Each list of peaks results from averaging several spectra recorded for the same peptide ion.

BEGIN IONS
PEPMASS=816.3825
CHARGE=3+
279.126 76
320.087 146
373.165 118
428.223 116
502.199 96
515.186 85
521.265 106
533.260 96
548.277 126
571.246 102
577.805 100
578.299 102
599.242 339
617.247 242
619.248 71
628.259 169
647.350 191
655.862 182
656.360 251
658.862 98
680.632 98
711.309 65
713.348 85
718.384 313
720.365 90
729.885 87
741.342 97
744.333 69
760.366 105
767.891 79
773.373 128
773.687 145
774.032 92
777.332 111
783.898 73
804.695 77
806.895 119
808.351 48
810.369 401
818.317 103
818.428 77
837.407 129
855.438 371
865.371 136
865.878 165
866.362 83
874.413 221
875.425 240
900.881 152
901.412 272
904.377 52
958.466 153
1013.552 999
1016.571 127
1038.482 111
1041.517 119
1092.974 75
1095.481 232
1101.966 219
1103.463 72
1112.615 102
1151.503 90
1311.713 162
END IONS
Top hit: EKDC(+57.02)IEQSSTDIWHAVC(+57.02)AAVK
ID confidence: 0.90
Mods: carbamidomethylation on C4 and carbamidomethylation on C17
Theoretical neutral mass: 2446.1257 Da
Share of listed intensity explained: 36%
Residues whose order the peaks leave open: E1-K2, C4-I5, E6-D11, C17-K21
Ions assigned: 548.277 y5, 647.350 y6 +V, 718.384 y7 +A, 855.438 y8 +H, 428.223 y8²⁺, 1041.517 y9 +W, 521.265 y9²⁺, 577.805 y10²⁺ +I, 901.412 y16²⁺, 1095.481 y19²⁺ +DC(+57.02)I, 373.165 b3 +EKD, 865.371 b14²⁺, 900.881 b15²⁺ +A, 720.365 y13-H2O²⁺, 515.186 b4-H2O, 628.259 b5-H2O, 1092.974 b19-NH3²⁺, 810.369 precursor-H2O³⁺, 578.299 y10²⁺ M+1, 865.878 b14²⁺ M+1

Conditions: Taxonomy: Zea mays. Peptides were fragmented with CID.